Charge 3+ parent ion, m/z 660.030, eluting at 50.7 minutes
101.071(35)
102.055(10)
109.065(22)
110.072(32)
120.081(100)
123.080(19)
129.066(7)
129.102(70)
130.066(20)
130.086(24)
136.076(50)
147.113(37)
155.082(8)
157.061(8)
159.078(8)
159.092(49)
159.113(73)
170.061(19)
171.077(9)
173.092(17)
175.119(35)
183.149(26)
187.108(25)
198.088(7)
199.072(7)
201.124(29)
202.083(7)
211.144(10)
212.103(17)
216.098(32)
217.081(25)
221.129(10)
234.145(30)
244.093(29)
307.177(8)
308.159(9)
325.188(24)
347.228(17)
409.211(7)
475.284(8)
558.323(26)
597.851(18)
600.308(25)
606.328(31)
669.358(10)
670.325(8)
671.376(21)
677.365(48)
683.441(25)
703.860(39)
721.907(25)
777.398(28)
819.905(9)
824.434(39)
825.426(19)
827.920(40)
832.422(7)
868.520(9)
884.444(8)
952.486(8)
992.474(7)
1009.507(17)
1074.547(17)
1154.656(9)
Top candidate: KVLVTAAAGGTGQFAMQLSK 0.99
PTMs: none
Matched intensity: 38%
Protein: Prostaglandin reductase 3 (PTGR3, Q8N4Q0)
Protein's organism: Homo sapiens
Precursor neutral mass: 1977.068 Da
Labelled peaks:
| m/z | ion |
|---|---|
| 101.071 | imm. Q |
| 120.081 | imm. F |
| 129.102 | y1-18 |
| 130.086 | y1-17 |
| 147.113 | y1 |
| 198.088 | GGT-18 internal |
| 211.144 | b2-17 |
| 216.098 | GGT internal |
| 234.145 | y2 |
| 347.228 | y3 |
| 475.284 | y4 |
| 606.328 | y5 |
| 677.365 | y6 |
| 683.441 | b7 |
| 824.434 | y7 |
| 868.520 | b10 |
| 952.486 | y8 |
| 992.474 | y9-17 |
| 1009.507 | y9 |
| 1154.656 | b13 |

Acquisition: Organism: Homo sapiens. Sample conditions: tag: HA. Enzyme: trypsin. Fragmentation by HCD.